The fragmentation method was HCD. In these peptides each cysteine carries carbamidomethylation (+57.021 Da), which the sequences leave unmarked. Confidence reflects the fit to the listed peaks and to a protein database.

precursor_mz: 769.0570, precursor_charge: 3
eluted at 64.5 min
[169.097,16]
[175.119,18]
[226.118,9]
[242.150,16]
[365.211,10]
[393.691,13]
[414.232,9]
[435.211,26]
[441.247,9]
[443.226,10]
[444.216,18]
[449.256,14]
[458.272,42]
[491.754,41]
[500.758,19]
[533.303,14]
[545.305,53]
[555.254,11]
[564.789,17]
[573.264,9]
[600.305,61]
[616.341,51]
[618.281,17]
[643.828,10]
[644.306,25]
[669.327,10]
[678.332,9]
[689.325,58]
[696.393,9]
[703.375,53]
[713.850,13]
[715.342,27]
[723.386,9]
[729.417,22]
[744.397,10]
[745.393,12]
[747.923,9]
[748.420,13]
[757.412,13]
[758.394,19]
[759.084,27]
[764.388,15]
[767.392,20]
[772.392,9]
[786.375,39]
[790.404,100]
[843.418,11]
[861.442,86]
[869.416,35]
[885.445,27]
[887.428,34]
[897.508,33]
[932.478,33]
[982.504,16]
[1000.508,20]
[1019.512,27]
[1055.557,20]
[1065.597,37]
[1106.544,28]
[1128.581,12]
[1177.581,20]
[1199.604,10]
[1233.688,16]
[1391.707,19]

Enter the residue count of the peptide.
25 residues long.

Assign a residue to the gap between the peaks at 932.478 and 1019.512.
That is a gap of 87.034, so it matches serine (S) (residue mass 87.032).

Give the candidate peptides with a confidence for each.
PAGPSYAAATLQASSAASSASPVSR
Certainty: very high

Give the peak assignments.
[(169.097, "b2+"), (175.119, "y1+"), (226.118, "b3+"), (242.150, "internal-LQ"), (414.232, "internal-ATLQ"), (441.247, "y4-NH3+"), (458.272, "y4+"), (545.305, "y5+"), (555.254, "b6-H2O+"), (573.264, "b6+"), (616.341, "y6+"), (644.306, "b7+"), (703.375, "y7+"), (715.342, "b8+"), (772.392, "y8-H2O+"), (786.375, "b9+"), (790.404, "y8+"), (861.442, "y9+"), (869.416, "b10-H2O+"), (887.428, "b10+"), (932.478, "y10+"), (982.504, "b11-H2O+"), (1000.508, "b11+"), (1019.512, "y11+"), (1106.544, "y12+"), (1177.581, "y13+"), (1199.604, "b13+")]